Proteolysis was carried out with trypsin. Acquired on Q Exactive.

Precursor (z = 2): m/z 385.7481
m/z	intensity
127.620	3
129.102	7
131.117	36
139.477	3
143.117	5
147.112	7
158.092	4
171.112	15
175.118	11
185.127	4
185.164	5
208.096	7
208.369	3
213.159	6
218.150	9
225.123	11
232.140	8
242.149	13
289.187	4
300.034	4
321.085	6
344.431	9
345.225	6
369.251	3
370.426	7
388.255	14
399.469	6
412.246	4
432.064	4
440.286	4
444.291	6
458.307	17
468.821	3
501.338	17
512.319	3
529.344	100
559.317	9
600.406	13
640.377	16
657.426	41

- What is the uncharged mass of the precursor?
  769.482 Da, obtained as 2 × (m/z − 1.00728).

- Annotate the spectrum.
  175.118 is y1 +R; 232.140 is y2 +G; 345.225 is y3 +L; 458.307 is y4 +L; 529.344 is y5 +A; 242.149 is b2 +LQ; 158.092 is y1-NH3; 512.319 is y5-NH3; 640.377 is y6-NH3; 225.123 is b2-NH3; 185.127 is internal AL

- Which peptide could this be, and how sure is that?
  LQALLGR (confidence 99%)
Likely also present: IGVLVAAK [z=2] - 147.112 is y1; 171.112 is b2; 218.150 is y2; 289.187 is y3; 388.255 is y4; 501.338 is y5; 600.406 is y6; 657.426 is y7